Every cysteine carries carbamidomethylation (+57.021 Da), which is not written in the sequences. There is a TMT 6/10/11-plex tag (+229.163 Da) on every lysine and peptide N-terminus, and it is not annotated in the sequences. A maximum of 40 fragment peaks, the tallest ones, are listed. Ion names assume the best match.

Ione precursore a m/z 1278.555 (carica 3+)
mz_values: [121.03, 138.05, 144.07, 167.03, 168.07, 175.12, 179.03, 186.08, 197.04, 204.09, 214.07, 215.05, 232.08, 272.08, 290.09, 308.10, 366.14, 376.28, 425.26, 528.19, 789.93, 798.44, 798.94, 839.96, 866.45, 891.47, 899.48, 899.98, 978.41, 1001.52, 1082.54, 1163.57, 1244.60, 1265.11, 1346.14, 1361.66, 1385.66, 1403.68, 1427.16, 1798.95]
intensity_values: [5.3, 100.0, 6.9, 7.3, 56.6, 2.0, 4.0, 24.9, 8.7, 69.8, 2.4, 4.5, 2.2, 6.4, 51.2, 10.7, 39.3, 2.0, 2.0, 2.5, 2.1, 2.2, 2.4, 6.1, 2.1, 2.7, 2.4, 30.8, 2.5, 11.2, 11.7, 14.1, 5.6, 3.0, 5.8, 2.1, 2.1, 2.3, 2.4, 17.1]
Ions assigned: 175.12 -> y1 +R, 425.26 -> y3 +HL, 866.45 -> y8, 138.05 -> HexNAc fragment, 144.07 -> HexNAc fragment, 168.07 -> HexNAc-2H2O, 186.08 -> HexNAc-H2O, 204.09 -> HexNAc, 290.09 -> NeuGc-H2O, 308.10 -> NeuGc, 366.14 -> HexHexNAc, 528.19 -> Hex2HexNAc, 798.44 -> Y0++, 899.98 -> Y1++, 1001.52 -> Y2++, 1082.54 -> Y3++, 1163.57 -> Y4++, 1244.60 -> Y5++, 1798.95 -> Y1, 798.94 -> Y0++ isotope
Sequence: VVN[Glycan:HexNAc4Hex5NeuGc2]STTGPGEHLR picked at isotope +1, good
Monoisotopic mass: 3831.6253 Da; Matched intensity: 86%; Backbone bonds with an ion: 3 of 12; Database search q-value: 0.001; Source protein: Thrombospondin-1 (Thbs1, P35441); Organism: Mus musculus; Order not shown by the fragments: V1-T5, T6-E10, H11-L12

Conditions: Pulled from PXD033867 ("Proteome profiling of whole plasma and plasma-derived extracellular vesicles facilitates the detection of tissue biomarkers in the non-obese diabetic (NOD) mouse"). The analysed material came from Mus musculus. Plasma from pre-diabetic NOD mice (a type 1 diabetes model) was profiled as whole depleted plasma and as plasma-derived extracellular vesicle fractions. The aim was to test whether parallel analysis increases proteome depth and helps find tissue-enriched proteins. Conditions of this sample: strain: NOD; fraction: HiRIEF fraction 02. The proteins had been digested by trypsin. Instrument = Q Exactive HF; fragmentation = HCD.